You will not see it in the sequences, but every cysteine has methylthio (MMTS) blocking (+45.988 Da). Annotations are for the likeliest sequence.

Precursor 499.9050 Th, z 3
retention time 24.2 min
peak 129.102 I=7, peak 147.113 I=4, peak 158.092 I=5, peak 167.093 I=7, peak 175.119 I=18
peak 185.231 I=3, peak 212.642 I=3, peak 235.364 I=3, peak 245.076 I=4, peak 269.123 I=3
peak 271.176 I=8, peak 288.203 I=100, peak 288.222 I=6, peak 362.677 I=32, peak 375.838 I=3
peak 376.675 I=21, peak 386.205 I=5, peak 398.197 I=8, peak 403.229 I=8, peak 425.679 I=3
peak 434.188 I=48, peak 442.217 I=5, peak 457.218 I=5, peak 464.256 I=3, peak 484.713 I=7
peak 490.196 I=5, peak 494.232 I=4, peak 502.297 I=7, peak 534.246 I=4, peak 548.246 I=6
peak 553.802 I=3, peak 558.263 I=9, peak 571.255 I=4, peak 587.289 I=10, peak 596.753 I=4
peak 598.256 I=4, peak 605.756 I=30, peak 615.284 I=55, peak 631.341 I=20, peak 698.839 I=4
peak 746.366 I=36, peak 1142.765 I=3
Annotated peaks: y1-NH3 = 158.092, y1 = 175.119, internal DE = 245.076, b2-NH3 = 269.123, y2-NH3 = 271.176, y2 = 288.203, b7++ = 376.675, y3-NH3 = 386.205, y3 = 403.229, b8-NH3++ = 425.679, b8++ = 434.188, y7++ = 442.217, b4 = 457.218, b9-NH3++ = 490.196, p-NH3+++ = 494.232, y4 = 502.297, b10++ = 548.246, b5 = 558.263, a6 = 587.289, b11-H2O++ = 596.753, b6-NH3 = 598.256, b11++ = 605.756, b6 = 615.284, y5 = 631.341, y6 = 746.366
Potential peptides:
  RENGTGHDEVDLR	99%
Modifications: none
Chemical formula: C59H96N22O24
Calculated monoisotopic mass: 1496.6968 Da
Precursor error: -2.4 ppm
Intensity explained: 80%
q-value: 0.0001
Measured neutral mass: 1496.693 Da

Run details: The sample comes from Marchantia polymorpha. Proteolysis was carried out with trypsin. Instrument = Orbitrap Exploris 480; fragmentation = HCD.